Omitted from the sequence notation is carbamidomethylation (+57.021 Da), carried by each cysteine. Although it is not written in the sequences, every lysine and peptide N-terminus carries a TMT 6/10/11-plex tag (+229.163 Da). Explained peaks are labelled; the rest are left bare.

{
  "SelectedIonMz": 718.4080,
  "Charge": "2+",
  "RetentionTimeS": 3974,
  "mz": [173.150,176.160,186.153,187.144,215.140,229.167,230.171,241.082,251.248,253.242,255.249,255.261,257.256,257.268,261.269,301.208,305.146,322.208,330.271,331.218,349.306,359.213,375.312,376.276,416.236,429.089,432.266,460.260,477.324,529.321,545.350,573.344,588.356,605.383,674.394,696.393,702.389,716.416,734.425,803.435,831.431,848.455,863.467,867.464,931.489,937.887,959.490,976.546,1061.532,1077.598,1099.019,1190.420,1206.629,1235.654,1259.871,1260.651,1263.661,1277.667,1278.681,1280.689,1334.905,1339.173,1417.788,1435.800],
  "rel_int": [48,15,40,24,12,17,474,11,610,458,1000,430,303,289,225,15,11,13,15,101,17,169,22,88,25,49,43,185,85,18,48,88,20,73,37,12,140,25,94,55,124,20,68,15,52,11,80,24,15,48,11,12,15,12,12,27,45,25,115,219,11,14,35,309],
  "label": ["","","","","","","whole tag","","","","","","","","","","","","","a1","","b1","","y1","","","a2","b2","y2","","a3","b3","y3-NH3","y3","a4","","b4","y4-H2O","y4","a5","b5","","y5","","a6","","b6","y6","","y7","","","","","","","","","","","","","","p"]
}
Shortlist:
1. ETIEEQTK 0.99
Modifications: only the fixed ones | Chemical formula: C56[13C]8H108N12[15N]2O22 | Calculated monoisotopic mass: 1434.7972 Da | Mass error: +3.0 ppm | Matched intensity: 36% | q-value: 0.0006

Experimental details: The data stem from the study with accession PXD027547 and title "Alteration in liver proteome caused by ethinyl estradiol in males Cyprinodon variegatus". Species of origin: Cyprinodon variegatus. The proteins had been digested by trypsin. The mass spectrometer used for acquisition was LTQ Orbitrap Elite.